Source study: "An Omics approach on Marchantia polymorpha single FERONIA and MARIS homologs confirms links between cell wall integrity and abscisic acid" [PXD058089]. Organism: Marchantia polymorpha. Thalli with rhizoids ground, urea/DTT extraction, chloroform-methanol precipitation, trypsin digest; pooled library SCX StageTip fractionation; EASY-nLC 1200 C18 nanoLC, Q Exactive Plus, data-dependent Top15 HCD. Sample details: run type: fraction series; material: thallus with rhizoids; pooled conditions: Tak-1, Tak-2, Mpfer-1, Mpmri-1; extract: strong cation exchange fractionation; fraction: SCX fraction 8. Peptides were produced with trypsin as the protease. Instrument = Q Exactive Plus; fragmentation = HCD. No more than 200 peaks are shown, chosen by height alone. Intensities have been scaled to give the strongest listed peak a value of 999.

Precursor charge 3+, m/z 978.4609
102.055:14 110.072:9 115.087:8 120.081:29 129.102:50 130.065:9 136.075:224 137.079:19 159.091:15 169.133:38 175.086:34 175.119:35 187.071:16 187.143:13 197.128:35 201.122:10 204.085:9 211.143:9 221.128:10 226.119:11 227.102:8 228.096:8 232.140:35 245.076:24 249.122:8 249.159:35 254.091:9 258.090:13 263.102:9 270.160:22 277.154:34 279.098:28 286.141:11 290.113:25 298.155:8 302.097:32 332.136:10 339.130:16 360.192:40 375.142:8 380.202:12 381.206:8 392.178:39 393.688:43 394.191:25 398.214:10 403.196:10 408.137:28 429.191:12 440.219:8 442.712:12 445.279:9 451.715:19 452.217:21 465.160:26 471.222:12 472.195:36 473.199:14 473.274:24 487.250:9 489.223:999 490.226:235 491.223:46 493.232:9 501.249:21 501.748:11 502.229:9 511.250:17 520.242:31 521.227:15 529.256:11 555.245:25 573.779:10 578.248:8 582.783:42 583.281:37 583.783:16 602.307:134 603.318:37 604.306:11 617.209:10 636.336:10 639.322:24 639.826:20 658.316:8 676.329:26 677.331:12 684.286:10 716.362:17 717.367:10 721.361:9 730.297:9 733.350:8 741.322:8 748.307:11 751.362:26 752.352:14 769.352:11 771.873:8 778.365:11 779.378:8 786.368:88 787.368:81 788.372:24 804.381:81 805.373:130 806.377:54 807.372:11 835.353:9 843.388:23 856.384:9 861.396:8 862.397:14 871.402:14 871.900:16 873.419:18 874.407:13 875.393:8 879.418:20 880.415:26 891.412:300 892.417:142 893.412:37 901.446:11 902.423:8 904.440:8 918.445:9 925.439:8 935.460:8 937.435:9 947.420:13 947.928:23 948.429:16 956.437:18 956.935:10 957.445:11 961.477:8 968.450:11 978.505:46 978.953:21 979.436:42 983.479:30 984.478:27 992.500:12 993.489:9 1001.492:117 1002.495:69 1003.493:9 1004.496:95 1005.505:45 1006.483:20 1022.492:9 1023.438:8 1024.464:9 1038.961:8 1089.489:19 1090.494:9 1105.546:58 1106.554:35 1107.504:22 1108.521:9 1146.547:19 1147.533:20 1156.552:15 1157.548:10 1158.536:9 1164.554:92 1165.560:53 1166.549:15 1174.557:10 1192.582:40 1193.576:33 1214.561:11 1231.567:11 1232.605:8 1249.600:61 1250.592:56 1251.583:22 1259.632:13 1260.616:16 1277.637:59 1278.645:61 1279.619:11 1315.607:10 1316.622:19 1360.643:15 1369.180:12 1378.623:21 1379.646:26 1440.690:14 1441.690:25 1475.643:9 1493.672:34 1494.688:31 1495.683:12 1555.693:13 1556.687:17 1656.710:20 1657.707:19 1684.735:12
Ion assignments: y1 = 175.119, y2 = 232.140, y4 = 489.223, y5 = 602.307, y6 = 804.381, y7 = 891.412, y8 = 1004.496, y9 = 1105.546, y10 = 1192.582, y11 = 1249.600, y13 = 1493.672, b2 = 187.071, b3 = 286.141, b5 = 529.256, b6 = 676.329, b7 = 805.373, b8 = 902.423, b8^2+ = 451.715, b9 = 1001.492, b9^2+ = 501.249, b10 = 1164.554, b10^2+ = 582.783, b11 = 1277.637, b11^2+ = 639.322, b12 = 1440.690, b13^2+ = 778.365, b15^2+ = 871.402, y3-NH3 = 375.142, y4-NH3 = 472.195, y10-H2O = 1174.557, y13-H2O = 1475.643, y22-H2O^2+ = 1315.607, b5-H2O = 511.250, b6-H2O = 658.316, b8-H2O^2+ = 442.712, b9-H2O = 983.479, b10-H2O = 1146.547, b10-NH3 = 1147.533, b10-H2O^2+ = 573.779, b11-H2O = 1259.632, b11-NH3 = 1260.616, b15-H2O^2+ = 862.397, b17-H2O^2+ = 956.437, b21-NH3^2+ = 1214.561, a1 = 102.055, int PV-CO = 169.133, int PV = 197.128, int IS = 201.122, int IP = 211.143, int EP = 227.102, int DE = 245.076, int YL-CO = 249.159, int PC(+57.02) = 258.090, int DF = 263.102, int YL = 277.154, int YD = 279.098, int SW(+15.99) = 290.113, int DEG = 302.097, int PVY = 360.192, int LYD = 392.178, int ISW(+15.99) = 403.196, int YDE = 408.137, int YLY = 440.219, int YDEG = 465.160, int PVYL = 473.274, int KDFE = 520.242, int LYDE = 521.227, int YLYD = 555.245, int PVYLY = 636.336, int PVYLYD = 751.362, imm F = 120.081, imm Y = 136.075, imm W = 159.091, imm Y iso1 = 137.079, b8^2+ iso1 = 452.217, y4-NH3 iso1 = 473.199, y4 iso1 = 490.226, b9^2+ iso1 = 501.748, b10^2+ iso1 = 583.281, b10^2+ iso2 = 583.783, b11^2+ iso1 = 639.826, b6 iso1 = 677.331, b7 iso1 = 806.377, b15^2+ iso1 = 871.900, y7 iso1 = 892.417, b17-H2O^2+ iso1 = 956.935, b9-H2O iso1 = 984.478, b9 iso1 = 1002.495, b9 iso2 = 1003.493, y8 iso1 = 1005.505, y9 iso1 = 1106.554, b10 iso1 = 1165.560, y10 iso1 = 1193.576, b11 iso1 = 1278.645, b12 iso1 = 1441.690, y13 iso1 = 1494.688, y13 iso2 = 1495.683
Plausible peptides: {"EGVKDFEPVYLYDEGSTISW(+15.99)IPC(+57.02)GR": "probable, 90%"}
Elemental formula: C132H193N31O43S
Precursor error: +0.7 ppm
Matched intensity: 73%
Bonds covered: 21 of 24
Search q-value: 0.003
From protein: Phosphoribulokinase (AXG93_4225s1160, A0A176WTE0)
Residues: 309-333